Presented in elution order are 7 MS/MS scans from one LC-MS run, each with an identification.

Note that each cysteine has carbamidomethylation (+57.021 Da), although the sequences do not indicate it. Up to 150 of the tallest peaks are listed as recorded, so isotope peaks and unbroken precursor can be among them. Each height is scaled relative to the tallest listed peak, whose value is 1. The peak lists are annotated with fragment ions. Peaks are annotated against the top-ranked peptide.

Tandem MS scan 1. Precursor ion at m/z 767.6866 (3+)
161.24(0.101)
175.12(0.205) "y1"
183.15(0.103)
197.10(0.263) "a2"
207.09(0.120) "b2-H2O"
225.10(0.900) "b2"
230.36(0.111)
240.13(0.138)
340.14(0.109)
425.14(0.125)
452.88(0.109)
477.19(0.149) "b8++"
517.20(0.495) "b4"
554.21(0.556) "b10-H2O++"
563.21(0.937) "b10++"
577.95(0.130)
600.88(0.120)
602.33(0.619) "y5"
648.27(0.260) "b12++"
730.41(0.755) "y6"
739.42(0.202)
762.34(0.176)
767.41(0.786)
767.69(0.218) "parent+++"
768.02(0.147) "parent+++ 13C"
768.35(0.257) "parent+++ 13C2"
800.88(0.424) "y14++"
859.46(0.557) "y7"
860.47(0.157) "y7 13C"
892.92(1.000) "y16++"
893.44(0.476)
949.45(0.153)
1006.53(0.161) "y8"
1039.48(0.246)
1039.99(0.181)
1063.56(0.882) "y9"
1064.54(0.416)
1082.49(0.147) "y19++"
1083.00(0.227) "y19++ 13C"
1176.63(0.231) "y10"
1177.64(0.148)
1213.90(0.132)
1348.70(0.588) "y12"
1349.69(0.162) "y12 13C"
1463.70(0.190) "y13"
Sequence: HSYEPSHDGDLGFEKGEQLR
Probability correct: 99%
Mods: none | Monoisotopic mass: 2300.0458 Da | From protein: Tyrosine-protein kinase Lck (LCK, P06239) | Observed mass: 2300.038 Da

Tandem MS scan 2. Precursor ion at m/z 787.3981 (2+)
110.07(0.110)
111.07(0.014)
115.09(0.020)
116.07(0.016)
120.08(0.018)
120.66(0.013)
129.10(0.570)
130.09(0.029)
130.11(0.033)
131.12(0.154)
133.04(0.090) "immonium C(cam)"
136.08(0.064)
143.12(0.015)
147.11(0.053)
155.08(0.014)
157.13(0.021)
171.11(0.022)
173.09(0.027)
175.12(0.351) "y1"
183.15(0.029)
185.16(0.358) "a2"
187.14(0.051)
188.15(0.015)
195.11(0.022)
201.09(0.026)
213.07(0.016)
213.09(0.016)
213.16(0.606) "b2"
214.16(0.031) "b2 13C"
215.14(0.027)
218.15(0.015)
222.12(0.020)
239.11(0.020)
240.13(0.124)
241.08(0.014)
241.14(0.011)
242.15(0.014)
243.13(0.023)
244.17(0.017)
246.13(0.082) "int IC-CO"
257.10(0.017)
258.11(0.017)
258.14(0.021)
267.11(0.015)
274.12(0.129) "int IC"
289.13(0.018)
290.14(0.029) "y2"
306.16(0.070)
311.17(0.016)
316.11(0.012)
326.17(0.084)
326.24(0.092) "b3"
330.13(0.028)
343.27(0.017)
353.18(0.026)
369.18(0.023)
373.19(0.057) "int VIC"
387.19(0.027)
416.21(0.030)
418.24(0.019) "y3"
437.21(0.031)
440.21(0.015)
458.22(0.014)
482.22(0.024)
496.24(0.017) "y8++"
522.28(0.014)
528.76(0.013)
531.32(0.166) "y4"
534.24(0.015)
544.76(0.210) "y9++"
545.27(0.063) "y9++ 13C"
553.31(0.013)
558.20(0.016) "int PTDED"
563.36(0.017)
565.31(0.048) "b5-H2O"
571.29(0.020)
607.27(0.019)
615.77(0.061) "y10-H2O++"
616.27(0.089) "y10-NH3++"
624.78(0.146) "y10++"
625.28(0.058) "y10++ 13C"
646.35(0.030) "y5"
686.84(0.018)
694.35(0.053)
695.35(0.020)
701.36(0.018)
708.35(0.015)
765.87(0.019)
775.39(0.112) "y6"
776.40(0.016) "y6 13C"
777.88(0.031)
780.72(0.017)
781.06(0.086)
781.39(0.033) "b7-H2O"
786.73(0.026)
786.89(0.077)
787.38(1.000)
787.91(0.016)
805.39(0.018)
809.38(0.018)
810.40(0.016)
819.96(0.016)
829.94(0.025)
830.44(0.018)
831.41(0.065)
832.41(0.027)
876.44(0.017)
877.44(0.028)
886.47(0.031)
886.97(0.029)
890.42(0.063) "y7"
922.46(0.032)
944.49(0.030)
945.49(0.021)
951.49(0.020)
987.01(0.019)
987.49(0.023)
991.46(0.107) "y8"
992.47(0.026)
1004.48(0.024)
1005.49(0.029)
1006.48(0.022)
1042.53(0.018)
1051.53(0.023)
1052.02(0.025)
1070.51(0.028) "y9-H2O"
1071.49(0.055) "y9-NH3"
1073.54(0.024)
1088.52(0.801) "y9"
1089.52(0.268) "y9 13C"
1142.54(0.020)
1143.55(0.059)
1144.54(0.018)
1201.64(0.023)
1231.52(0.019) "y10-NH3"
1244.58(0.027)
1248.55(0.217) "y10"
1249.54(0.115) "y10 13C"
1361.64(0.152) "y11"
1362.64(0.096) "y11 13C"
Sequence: IVICPTDEDLKDR
Probability correct: 99%
Mods: only the fixed ones | Monoisotopic mass: 1572.7818 Da | From protein: Heterogeneous nuclear ribonucleoprotein U-like protein 1 (HNRNPUL1, Q9BUJ2) | Observed mass: 1572.782 Da

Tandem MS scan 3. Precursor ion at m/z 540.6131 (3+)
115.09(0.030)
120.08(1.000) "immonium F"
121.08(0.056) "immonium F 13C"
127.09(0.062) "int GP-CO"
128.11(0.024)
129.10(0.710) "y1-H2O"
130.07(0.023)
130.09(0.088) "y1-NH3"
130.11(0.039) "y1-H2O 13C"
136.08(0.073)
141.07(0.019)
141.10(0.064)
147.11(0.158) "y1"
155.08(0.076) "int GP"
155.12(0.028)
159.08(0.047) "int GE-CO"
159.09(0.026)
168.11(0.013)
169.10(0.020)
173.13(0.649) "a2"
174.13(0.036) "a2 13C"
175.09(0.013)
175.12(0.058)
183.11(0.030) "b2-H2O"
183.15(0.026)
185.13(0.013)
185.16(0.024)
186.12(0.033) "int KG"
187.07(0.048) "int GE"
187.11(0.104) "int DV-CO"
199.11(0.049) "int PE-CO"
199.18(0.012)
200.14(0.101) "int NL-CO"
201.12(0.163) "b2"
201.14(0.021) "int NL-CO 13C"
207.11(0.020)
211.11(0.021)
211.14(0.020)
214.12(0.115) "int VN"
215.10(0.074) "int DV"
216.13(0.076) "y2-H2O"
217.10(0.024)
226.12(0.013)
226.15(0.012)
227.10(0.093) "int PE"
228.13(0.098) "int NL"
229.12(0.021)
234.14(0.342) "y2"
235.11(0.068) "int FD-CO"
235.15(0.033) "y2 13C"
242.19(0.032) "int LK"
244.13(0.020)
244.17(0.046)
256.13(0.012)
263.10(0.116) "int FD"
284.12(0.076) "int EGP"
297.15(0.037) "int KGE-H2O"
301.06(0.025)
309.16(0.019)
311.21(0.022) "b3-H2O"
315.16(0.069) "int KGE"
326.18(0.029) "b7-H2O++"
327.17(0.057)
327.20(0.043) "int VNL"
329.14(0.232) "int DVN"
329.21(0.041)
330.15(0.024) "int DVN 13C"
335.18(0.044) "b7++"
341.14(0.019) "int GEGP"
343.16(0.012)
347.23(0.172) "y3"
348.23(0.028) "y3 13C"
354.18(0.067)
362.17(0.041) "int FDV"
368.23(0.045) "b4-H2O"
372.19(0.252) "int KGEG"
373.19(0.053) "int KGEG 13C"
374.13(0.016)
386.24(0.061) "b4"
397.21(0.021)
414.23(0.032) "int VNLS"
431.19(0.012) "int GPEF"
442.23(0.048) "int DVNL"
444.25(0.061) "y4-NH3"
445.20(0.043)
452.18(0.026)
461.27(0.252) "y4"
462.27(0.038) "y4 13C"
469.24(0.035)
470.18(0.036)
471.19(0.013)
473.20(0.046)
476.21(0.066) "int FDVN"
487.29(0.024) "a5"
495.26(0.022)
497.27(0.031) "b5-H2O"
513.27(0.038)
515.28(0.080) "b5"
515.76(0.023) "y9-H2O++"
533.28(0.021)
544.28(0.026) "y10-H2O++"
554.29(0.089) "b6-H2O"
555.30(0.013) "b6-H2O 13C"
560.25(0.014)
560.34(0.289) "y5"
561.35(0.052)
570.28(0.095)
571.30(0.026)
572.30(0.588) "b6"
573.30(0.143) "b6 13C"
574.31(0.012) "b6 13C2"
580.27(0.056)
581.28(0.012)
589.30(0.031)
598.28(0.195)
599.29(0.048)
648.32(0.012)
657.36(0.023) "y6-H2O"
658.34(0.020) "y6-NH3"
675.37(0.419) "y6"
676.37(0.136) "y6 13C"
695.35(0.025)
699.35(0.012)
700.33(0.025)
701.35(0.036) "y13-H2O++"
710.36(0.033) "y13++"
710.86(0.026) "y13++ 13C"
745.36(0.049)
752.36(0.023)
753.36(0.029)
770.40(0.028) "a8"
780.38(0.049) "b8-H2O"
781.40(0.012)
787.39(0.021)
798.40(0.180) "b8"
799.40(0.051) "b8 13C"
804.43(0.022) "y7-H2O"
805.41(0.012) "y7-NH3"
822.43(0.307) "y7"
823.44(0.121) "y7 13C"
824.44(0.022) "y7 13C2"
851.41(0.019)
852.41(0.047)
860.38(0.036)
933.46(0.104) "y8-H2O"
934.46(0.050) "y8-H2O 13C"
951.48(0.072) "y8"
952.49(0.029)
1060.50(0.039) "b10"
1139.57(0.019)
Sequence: SLKGEGPEFDVNLSK
Probability correct: 99%
Mods: none | Monoisotopic mass: 1618.8203 Da | From protein: Neuroblast differentiation-associated protein AHNAK (AHNAK, Q09666) | Observed mass: 1618.817 Da

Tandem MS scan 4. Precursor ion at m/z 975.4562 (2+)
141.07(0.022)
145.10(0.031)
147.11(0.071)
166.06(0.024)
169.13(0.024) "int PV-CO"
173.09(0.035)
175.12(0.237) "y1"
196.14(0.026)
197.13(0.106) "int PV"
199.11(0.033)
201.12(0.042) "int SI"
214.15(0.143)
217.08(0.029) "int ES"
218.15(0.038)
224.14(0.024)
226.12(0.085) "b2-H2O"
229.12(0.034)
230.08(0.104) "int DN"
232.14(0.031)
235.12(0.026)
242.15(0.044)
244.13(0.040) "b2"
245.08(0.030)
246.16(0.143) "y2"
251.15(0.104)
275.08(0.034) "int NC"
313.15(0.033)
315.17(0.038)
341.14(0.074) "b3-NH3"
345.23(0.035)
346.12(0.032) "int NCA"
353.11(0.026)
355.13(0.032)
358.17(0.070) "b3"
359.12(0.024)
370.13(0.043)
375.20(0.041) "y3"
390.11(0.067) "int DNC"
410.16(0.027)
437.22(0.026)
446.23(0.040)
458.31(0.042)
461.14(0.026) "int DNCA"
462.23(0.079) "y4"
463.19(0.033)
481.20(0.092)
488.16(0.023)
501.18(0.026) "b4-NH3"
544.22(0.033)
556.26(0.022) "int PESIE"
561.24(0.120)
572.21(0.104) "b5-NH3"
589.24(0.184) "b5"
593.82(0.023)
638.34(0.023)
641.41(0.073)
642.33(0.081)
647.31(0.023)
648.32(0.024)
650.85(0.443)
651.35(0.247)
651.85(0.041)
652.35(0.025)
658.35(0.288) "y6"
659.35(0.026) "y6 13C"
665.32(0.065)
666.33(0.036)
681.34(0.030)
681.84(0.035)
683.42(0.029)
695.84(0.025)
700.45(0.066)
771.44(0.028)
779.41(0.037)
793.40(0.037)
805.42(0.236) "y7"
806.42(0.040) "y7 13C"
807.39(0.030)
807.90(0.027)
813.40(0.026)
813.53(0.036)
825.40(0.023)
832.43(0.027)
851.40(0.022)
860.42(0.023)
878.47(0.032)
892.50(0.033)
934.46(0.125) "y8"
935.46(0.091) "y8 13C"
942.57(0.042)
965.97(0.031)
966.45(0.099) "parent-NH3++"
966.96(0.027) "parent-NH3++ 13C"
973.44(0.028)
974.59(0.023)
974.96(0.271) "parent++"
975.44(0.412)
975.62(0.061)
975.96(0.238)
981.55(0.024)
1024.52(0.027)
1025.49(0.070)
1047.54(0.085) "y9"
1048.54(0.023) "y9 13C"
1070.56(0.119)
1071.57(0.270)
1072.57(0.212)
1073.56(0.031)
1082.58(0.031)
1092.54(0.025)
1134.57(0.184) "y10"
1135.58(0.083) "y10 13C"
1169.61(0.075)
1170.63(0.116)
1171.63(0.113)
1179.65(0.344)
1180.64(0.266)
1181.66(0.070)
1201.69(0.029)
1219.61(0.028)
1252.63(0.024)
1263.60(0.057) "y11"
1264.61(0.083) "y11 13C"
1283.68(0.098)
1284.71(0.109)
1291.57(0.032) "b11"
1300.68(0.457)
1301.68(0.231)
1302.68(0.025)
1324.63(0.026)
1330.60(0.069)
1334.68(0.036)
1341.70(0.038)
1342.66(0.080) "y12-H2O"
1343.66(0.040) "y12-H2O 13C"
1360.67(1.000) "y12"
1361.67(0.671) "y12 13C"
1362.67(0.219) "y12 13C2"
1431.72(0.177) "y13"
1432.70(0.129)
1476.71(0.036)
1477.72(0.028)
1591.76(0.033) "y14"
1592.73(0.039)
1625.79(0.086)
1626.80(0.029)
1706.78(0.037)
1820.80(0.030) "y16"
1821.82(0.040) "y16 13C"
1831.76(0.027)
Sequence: KDNCAPESIEFPVSEAR selected as M+1
Probability correct: 90%
Mods: only the fixed ones | Monoisotopic mass: 1947.8996 Da | From protein: Integrin beta-3 (ITGB3, P05106) | Observed mass: 1948.898 Da (M+1 peak)

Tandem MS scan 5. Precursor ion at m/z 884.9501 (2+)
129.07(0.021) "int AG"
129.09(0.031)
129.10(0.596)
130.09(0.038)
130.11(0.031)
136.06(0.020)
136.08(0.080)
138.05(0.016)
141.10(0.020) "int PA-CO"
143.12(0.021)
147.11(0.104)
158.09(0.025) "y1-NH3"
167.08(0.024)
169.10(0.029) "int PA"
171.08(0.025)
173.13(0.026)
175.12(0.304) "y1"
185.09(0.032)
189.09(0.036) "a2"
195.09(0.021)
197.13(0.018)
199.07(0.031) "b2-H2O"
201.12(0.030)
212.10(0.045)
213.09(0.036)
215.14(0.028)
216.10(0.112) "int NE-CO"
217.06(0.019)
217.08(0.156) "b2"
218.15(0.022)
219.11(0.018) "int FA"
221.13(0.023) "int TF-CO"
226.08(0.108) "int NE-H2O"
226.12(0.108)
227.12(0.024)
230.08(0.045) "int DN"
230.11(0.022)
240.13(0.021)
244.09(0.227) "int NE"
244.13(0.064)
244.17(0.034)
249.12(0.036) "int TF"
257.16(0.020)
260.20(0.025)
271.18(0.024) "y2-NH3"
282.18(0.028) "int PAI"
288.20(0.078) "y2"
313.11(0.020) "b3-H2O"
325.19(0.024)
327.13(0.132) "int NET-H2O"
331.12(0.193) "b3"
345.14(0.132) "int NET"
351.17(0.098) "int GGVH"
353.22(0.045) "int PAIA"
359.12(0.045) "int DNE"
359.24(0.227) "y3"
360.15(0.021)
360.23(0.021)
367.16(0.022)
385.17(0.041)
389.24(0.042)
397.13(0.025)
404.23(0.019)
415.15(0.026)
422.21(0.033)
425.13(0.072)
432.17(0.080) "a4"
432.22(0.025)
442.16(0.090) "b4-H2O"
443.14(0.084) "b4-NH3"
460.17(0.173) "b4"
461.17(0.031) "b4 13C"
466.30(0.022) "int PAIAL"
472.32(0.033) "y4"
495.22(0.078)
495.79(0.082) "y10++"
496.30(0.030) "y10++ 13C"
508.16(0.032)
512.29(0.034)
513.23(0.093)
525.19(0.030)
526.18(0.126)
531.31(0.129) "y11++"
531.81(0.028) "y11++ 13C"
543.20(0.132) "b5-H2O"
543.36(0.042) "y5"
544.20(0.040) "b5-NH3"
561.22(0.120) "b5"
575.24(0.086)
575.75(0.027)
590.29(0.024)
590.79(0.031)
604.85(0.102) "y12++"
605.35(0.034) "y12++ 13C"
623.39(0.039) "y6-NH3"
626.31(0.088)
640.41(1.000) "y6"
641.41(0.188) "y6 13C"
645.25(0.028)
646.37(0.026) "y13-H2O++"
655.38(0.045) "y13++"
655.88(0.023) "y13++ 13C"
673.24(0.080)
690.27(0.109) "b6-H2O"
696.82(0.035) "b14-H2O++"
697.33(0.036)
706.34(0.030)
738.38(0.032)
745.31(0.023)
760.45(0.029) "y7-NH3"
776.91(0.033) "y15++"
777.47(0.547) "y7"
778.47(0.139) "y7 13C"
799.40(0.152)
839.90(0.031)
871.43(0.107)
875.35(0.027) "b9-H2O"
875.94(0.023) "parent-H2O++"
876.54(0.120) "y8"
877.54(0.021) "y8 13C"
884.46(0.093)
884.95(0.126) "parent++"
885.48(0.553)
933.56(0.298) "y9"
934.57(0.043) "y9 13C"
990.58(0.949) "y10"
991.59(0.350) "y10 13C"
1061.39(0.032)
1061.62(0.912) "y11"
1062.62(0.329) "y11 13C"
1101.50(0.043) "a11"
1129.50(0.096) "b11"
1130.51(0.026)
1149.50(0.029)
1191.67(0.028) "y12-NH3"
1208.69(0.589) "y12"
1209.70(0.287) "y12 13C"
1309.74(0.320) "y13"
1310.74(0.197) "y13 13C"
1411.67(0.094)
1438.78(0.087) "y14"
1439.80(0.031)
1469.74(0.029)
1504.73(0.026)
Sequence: TDNETFAGGVHPAIALR
Probability correct: 99%
Mods: none | Monoisotopic mass: 1767.8904 Da | From protein: RNA-binding protein RO60 (RO60, P10155) | Observed mass: 1767.886 Da

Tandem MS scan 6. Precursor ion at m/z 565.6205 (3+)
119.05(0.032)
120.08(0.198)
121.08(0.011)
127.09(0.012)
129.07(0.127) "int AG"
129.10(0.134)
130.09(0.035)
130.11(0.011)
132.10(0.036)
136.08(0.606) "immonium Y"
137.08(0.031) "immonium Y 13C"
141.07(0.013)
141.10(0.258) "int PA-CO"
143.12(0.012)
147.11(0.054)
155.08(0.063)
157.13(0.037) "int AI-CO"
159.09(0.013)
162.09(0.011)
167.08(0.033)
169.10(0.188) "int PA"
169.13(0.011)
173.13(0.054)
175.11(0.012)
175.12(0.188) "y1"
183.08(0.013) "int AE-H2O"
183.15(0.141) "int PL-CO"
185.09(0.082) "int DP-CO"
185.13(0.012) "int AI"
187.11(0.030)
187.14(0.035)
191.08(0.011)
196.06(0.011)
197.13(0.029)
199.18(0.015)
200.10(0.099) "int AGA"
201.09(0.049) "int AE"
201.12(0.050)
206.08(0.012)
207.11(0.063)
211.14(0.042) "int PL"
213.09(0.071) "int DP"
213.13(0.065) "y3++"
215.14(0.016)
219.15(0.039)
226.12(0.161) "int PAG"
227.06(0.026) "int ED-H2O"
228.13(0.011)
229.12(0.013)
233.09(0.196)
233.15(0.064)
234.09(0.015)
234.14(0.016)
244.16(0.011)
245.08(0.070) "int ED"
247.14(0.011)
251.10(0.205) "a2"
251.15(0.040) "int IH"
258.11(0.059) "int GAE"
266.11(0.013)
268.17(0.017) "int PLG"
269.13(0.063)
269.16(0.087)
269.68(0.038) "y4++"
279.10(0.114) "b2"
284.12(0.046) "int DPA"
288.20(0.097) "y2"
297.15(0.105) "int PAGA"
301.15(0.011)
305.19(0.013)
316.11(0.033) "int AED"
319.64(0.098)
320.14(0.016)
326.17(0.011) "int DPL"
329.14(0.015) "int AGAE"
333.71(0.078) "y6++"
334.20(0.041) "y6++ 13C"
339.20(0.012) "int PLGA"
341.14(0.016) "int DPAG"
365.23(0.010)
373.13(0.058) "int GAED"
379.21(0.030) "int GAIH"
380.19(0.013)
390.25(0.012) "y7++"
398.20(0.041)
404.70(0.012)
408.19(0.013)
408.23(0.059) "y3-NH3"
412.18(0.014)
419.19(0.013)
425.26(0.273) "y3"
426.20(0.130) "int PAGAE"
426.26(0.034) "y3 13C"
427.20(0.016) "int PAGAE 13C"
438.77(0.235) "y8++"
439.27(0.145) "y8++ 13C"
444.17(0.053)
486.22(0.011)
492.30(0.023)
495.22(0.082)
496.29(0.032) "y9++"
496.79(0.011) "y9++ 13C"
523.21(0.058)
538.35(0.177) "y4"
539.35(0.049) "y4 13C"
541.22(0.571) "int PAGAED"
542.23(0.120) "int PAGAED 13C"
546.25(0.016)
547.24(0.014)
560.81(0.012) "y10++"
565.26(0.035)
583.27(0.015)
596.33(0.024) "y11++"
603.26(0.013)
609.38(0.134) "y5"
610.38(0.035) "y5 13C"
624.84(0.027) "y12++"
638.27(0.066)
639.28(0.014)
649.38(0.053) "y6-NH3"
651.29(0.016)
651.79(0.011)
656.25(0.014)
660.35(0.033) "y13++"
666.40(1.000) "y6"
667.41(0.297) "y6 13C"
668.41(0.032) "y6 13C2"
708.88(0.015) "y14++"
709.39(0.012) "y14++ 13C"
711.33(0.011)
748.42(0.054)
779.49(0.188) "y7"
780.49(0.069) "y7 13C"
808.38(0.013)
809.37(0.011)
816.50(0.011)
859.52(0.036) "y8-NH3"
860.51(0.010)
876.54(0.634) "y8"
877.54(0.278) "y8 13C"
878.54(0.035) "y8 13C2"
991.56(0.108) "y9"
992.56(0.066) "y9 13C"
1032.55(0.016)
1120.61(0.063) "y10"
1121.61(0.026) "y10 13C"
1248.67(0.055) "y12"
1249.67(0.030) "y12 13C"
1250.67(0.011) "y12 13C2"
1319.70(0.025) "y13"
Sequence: YDPAGAEDPLGAIHLR
Probability correct: 99%
Mods: none | Monoisotopic mass: 1693.8424 Da | From protein: Pleckstrin (PLEK, P08567) | Observed mass: 1693.840 Da

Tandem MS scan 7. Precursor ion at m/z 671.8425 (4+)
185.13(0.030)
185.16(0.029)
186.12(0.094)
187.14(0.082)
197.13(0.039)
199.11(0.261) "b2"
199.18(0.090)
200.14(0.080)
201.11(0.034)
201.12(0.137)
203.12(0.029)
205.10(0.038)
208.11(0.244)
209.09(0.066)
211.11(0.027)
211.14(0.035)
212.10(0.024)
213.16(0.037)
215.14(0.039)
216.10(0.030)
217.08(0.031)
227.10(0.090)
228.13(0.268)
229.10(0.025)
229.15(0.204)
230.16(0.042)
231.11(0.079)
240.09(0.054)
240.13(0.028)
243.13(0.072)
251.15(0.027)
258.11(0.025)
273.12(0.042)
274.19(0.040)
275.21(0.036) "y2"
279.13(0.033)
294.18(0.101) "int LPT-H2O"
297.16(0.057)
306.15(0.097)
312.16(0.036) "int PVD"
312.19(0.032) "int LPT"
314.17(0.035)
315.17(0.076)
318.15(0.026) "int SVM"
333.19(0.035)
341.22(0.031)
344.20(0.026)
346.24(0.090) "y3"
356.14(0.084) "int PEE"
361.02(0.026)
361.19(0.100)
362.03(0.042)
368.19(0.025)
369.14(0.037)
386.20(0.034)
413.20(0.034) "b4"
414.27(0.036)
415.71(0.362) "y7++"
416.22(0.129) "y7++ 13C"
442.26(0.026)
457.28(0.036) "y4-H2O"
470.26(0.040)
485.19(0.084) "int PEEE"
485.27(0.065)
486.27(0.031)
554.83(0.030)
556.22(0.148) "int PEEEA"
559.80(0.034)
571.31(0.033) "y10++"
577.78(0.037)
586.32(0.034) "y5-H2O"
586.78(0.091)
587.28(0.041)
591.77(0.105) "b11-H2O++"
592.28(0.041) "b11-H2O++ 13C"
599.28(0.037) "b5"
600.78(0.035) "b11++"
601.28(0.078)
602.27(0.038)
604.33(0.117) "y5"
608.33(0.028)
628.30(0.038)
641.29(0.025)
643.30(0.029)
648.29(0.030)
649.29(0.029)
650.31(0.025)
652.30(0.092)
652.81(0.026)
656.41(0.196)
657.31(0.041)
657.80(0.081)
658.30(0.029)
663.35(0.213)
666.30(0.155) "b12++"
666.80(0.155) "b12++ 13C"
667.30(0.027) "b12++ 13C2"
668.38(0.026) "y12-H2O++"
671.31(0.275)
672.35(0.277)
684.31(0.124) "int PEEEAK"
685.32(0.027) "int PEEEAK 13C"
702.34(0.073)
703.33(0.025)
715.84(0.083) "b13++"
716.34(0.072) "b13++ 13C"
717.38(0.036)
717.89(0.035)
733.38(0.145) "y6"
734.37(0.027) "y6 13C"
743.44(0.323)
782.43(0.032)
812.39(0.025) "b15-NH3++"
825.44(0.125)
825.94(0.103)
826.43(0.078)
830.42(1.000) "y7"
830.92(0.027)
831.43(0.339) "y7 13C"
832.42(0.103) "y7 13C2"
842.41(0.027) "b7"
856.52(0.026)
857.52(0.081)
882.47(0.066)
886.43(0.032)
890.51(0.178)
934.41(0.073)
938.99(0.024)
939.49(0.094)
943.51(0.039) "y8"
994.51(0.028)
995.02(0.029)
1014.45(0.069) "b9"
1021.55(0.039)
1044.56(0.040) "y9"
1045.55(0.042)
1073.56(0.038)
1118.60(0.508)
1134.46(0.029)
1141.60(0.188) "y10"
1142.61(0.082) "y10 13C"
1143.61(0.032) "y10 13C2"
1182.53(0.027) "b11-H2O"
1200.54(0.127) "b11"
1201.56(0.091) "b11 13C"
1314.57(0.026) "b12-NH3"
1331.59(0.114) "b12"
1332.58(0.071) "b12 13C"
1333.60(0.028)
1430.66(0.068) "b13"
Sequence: TPVDWKDGDSVMVLPTIPEEEAKK
Probability correct: 99%
Mods: none | Monoisotopic mass: 2683.3415 Da | From protein: Peroxiredoxin-6 (PRDX6, P30041) | Observed mass: 2683.341 Da

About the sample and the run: The sample was obtained from Homo sapiens. Conditions of this sample: clinical group: rheumatoid arthritis; material: CD4+ T cells; treatment: tocilizumab; time: 4 months; method: LC-MS/MS Q Exactive. Fragmentation was done with HCD.